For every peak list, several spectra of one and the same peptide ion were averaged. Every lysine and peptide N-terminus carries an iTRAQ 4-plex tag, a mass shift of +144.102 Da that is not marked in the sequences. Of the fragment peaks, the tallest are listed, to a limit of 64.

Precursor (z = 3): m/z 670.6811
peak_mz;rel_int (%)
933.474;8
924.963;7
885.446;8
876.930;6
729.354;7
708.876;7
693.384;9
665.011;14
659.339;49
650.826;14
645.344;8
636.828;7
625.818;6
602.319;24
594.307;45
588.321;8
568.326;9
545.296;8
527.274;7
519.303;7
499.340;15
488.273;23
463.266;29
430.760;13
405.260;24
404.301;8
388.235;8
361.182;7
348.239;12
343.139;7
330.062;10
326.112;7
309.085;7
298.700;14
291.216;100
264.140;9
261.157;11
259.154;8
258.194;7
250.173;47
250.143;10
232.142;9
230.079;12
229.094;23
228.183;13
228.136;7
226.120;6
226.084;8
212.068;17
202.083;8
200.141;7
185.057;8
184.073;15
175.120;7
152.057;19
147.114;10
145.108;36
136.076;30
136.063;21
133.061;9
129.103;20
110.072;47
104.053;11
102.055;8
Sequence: ITNKDDNNNVMGDK, probability 99%
Calculated monoisotopic mass: 2009.0213 Da
Bond coverage: 9 of 13
Order not shown by the fragments: T2-D5, G12-D13
Ions assigned: 291.216 y(1), 463.266 y(3), 594.307 y(4), 876.930 y(13)++, 258.194 b(1), 430.760 b(5)++, 488.273 b(6)++, 545.296 b(7)++, 602.319 b(8)++, 659.339 b(9)++, 708.876 b(10)++, 388.235 y(2)-H2O, 650.826 b(9)-NH3++, 665.011 prec-NH3+++, 343.139 NNN internal, 104.053 immonium M, 145.108 cleaved tag

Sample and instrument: The biological source of the sample is Plasmodium falciparum. These are HCD spectra.